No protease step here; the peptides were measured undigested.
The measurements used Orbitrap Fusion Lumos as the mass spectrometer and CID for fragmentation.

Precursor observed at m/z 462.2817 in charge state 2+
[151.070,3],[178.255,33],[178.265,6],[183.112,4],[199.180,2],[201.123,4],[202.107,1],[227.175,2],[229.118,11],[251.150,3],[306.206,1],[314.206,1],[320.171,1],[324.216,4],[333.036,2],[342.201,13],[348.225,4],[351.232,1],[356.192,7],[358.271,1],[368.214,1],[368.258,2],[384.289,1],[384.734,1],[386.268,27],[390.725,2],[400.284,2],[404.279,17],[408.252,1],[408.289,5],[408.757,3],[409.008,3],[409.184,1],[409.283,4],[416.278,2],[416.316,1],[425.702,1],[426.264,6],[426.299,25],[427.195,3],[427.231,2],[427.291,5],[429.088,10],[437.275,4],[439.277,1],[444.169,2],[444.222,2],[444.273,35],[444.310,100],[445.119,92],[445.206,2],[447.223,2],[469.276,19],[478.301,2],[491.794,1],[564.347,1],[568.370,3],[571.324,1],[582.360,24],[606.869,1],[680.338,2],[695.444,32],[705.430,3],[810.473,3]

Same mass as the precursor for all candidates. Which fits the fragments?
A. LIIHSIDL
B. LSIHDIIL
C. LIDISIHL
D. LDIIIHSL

Pick D, LDIIIHSL. The counts of b and y ions that match are 3 for A, 4 for B, 5 for C and 10 for D.

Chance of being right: 99%
Assigned peaks: {"y3": 356.19, "y4": 469.28, "y5": 582.36, "y6": 695.44, "y6^2": 348.23, "y7": 810.47, "b2": 229.12, "b3": 342.20, "b5": 568.37, "b6": 705.43, "y5-18": 564.35, "b4-18": 437.28, "a2": 201.12, "a3": 314.21}